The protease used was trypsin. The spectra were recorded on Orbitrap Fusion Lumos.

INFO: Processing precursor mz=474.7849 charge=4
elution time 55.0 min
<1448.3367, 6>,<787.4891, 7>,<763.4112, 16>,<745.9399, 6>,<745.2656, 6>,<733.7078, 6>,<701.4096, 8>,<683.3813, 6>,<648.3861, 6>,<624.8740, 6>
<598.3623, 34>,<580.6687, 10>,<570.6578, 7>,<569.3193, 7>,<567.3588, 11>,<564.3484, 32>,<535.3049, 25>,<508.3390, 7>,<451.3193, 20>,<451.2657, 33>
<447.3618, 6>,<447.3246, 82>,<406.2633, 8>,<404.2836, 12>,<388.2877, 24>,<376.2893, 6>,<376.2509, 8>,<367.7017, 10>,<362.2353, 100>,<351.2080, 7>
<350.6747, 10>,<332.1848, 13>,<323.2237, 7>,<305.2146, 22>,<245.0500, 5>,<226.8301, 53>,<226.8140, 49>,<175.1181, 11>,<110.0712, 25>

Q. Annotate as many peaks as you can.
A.
  175.12 y1
  451.27 y3
  564.35 y4
  701.41 y5
  351.21 y5^2+
  567.36 y6^2+
  624.87 y7^2+
  745.94 y9^2+
  406.26 b1
  535.30 b2
  648.39 b3
  763.41 b4
  598.36 b5^2+
  110.07 Imm-H
  305.21 cleaved tag

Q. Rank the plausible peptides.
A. {"(+304.21)-TEIDK(+304.21)HIYLR": 0.99}

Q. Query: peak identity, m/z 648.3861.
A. For m/z 648.3861, the assignment is b3: the first 3 residues (TEI), charge 1+.

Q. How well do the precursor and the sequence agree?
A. -1.1 ppm, based on a calculated m/z of 474.7854.